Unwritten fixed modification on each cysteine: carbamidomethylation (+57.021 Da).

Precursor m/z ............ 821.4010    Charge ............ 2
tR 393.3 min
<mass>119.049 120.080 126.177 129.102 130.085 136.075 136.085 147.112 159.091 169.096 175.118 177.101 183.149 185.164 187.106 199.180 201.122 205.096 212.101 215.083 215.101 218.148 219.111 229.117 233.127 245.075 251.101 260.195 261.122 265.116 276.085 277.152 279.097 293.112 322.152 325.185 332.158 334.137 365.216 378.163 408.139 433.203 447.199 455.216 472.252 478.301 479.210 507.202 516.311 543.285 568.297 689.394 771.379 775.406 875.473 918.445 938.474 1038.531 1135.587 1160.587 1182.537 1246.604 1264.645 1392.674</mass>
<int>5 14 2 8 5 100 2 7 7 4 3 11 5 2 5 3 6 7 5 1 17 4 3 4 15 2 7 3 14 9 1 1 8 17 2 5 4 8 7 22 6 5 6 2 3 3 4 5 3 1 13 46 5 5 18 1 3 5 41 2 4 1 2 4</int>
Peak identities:
120.080  imm(F)
129.102  y1-H2O
130.085  y1-NH3
136.075  imm(Y)
147.112  y1
159.091  imm(W)
187.106  a2
201.122  y2-NH3
212.101  int. PN
215.101  b2
218.148  y2
219.111  int. FA
233.127  int. PY-CO
251.101  int. DY-CO
261.122  int. PY
265.116  int. YE-CO
279.097  int. DY
293.112  int. YE
325.185  int. PNL
365.216  y3
378.163  b3
408.139  int. DYE
447.199  int. PYW
472.252  int. PNLF
478.301  y4
479.210  a4
507.202  b4
543.285  int. PNLFA
568.297  y9++
689.394  y6
771.379  int. PYWPNL
875.473  y7
1038.531  y8
1135.587  y9
Ranked matches: {"VDYEPYWPNLFAK": "confident, 99%"}
Mods: none
Chemical formula: C81H108N16O21
Monoisotopic mass: 1640.7875 Da
Error: -0.0 ppm
Matched intensity: 81%
Backbone bonds with an ion: 10 of 12
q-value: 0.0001
From protein: Large ribosomal subunit protein P1 (TRIADDRAFT_63121, B3S1Z8)
Position in protein: 37-49

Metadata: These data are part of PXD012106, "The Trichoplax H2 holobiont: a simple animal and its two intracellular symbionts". This one is from Trichoplax sp. H2. Sample details: material: whole animals. Enzyme: trypsin. Note that the data were acquired on Q Exactive with HCD fragmentation.